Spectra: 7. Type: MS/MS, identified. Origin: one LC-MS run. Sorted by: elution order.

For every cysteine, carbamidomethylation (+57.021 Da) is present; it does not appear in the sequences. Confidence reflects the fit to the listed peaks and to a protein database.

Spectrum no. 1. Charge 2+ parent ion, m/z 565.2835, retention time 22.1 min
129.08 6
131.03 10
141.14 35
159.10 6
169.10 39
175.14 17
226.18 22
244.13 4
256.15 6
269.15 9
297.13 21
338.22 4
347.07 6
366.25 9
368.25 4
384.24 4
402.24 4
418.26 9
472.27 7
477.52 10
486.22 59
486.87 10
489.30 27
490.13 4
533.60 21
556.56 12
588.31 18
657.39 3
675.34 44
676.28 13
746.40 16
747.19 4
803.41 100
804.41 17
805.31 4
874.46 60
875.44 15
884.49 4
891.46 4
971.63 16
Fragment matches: {"y1+ +R": 175.14, "y3+ +GD": 347.07, "y4+ +A": 418.26, "y5+ +A": 489.30, "y6+ +V": 588.31, "y7+ +S": 675.34, "y7++": 338.22, "y8+ +A": 746.40, "y9+ +G": 803.41, "y9++": 402.24, "y10+ +A": 874.46, "y11+ +P": 971.63, "y11++": 486.22, "b2+ +SA": 159.10, "b3+ +P": 256.15, "b5+ +AG": 384.24, "y5-NH3+": 472.27, "y7-H2O+": 657.39, "b2-H2O+": 141.14, "b5-H2O+": 366.25, "a2+": 131.03, "precursor-H2O++": 556.56, "y5+ 13C": 490.13, "y7+ 13C": 676.28, "y9+ 13C": 804.41, "y10+ 13C": 875.44}
Possible sequences:
1) SAPAGASVAAGDR [99%]
PTMs: none; Calculated mass: 1128.5523 Da; Protein: NADPH quinone oxidoreductase FadB4 (fadB4, I7FI49)

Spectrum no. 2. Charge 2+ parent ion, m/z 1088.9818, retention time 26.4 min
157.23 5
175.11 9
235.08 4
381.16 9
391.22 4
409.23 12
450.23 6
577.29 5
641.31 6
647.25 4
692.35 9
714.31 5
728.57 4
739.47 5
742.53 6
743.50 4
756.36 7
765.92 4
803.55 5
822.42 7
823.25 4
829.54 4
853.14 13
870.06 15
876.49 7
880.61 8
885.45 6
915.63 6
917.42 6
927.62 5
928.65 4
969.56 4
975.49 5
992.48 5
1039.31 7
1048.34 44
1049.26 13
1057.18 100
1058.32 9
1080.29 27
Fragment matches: {"y1+ +R": 175.11, "y4+ +RYM(ox)": 641.31, "y5+ +D": 756.36, "b4+": 409.23, "b4-H2O+": 391.22, "a4+": 381.16, "precursor-H2O++": 1080.29}
Possible sequences:
1) EAAHPTTGDESLPDDRYM(ox)R [90%]
PTMs: oxidation on M18; Calculated mass: 2175.9491 Da; Protein: Luciferase-like domain-containing protein (MSMEG_5520, A0R3L9)

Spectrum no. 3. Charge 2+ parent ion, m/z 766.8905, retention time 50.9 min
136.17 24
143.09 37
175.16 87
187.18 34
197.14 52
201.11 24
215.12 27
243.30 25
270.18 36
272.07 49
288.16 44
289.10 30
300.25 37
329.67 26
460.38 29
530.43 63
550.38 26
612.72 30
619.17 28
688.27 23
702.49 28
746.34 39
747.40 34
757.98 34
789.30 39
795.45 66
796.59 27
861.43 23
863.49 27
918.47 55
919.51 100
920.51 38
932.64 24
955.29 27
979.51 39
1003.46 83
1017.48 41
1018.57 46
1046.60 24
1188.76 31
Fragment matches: {"y1+ +R": 175.16, "y4+ +IIE": 530.43, "b7+": 789.30, "b9+ +VD": 1003.46, "a2+": 143.09, "precursor-H2O++": 757.98}
Possible sequences:
1) GLMSREDVDIIER [90%]
PTMs: none; Calculated mass: 1531.7664 Da; Protein: Dihydroxy-acid dehydratase (ilvD, I7FCR6)

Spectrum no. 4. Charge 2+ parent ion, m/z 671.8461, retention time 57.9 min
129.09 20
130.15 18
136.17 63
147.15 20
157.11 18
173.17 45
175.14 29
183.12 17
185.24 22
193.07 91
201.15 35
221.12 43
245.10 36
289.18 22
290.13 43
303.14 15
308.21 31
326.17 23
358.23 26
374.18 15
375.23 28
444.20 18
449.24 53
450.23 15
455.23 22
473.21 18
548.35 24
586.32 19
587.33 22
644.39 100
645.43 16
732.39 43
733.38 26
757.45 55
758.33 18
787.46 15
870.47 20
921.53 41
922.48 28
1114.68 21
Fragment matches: {"y1+ +R": 175.14, "y3+ +VT": 375.23, "y5+ +PD": 587.33, "y6+ +G": 644.39, "y7+ +I": 757.45, "y8+ +L": 870.47, "y10+ +DE": 1114.68, "b4+": 473.21, "b5+ +L": 586.32, "y1-H2O+": 157.11, "y3-NH3+": 358.23, "b3-H2O+": 326.17, "b4-H2O+": 455.23, "a2+": 201.15, "y6+ 13C": 645.43, "y7+ 13C": 758.33}
Possible sequences:
1) EVDELIGPDVTR [99%]
PTMs: none; Calculated mass: 1341.6776 Da; Protein: Peptidase M20 (MSMEG_4200, A0QZZ1)

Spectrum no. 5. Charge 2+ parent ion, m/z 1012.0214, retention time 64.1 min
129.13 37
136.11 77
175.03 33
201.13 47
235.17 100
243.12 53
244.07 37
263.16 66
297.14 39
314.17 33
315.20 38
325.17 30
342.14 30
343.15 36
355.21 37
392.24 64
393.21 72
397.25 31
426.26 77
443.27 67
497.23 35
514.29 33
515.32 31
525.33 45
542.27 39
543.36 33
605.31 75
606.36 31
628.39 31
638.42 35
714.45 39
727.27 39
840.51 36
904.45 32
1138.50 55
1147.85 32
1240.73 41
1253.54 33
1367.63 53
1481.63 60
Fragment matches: {"y1+ +R": 175.03, "y4+ +NPQ": 514.29, "y5+ +N": 628.39, "y6+ +V": 727.27, "y7+ +L": 840.51, "y11+": 1240.73, "y14+ +PGS": 1481.63, "b2+ +AE": 201.13, "b4+ +QN": 443.27, "b5+ +V": 542.27}
Possible sequences:
1) AEQNVPGSPGFVLVNNPQR [98%]
PTMs: none; Calculated mass: 2022.0283 Da; Protein: Putative ESX-1 scaffolding and assembly protein SaeA (saeA, A0QNH4)

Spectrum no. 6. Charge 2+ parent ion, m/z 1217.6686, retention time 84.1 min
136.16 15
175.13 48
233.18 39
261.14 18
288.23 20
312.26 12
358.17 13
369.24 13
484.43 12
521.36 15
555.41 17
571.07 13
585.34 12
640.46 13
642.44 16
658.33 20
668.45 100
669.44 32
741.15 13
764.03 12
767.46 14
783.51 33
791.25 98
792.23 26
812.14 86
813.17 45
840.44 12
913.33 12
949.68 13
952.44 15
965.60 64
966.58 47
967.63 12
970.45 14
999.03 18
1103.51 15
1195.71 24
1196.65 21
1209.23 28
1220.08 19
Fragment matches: {"y1+ +R": 175.13, "y5+": 555.41, "y6+ +L": 668.45, "y7+ +D": 783.51, "y11+": 1195.71, "y15++": 791.25, "b4+": 369.24, "y6+ 13C": 669.44, "y11+ 13C": 1196.65}
Possible sequences:
1) IVGVIEQDTGARPISDDLPALVR [90%]
PTMs: none; Calculated mass: 2433.3227 Da

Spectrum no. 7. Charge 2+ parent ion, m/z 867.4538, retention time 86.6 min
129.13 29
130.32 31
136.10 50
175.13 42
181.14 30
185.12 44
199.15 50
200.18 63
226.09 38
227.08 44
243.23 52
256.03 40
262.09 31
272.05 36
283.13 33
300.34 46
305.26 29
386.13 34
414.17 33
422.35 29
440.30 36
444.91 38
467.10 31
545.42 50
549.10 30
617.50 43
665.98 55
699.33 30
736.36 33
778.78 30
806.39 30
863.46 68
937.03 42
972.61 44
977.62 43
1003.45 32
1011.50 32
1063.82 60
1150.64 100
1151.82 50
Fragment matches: {"y1+ +R": 175.13, "y7+": 806.39, "y8+ +G": 863.46, "y11+ +SSL": 1150.64, "b5+": 414.17, "y11+ 13C": 1151.82}
Possible sequences:
1) GGSLVAVSSLGAFQGMPR [90%]
PTMs: none; Calculated mass: 1732.8930 Da; Protein: 2-deoxy-D-gluconate 3-dehydrogenase (MSMEG_3379, A0QXP6)

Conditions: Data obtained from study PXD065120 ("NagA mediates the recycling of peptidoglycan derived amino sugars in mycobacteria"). organism=Mycolicibacterium smegmatis. Digestion protease: trypsin. Instrument for these spectra: Orbitrap Fusion. Fragment m/z values are accurate only to about 0.5.